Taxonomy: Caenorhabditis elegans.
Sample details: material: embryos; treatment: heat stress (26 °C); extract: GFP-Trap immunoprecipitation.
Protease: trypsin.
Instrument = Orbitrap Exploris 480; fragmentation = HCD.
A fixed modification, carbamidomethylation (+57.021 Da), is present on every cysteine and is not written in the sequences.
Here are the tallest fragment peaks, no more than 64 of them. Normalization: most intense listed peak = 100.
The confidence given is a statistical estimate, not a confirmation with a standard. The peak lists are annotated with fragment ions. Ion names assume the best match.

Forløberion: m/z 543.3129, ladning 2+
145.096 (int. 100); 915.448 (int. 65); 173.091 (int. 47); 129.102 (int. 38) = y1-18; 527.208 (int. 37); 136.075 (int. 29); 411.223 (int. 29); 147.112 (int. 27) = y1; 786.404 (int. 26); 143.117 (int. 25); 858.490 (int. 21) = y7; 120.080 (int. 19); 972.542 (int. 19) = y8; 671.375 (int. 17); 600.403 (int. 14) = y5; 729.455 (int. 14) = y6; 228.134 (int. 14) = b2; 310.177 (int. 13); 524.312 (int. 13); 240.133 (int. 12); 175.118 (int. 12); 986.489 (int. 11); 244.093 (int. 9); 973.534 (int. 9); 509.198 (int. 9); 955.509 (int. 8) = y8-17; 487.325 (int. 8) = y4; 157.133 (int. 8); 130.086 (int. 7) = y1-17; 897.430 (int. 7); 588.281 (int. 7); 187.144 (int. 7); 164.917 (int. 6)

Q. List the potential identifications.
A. INEELQIVK
Probability correct: 0.99

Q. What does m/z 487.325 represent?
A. The ion at m/z 487.325 is y4, corresponding to the last 4 residues (QIVK), charge 1+.

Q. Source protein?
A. Matrix non-peptidase homolog 1 (mnp-1, P46557), residues 496 to 504.

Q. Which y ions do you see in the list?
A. y1, y4, y5, y6, y7 and y8.

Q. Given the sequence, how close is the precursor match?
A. The expected m/z is 543.3137, making the error -1.5 ppm.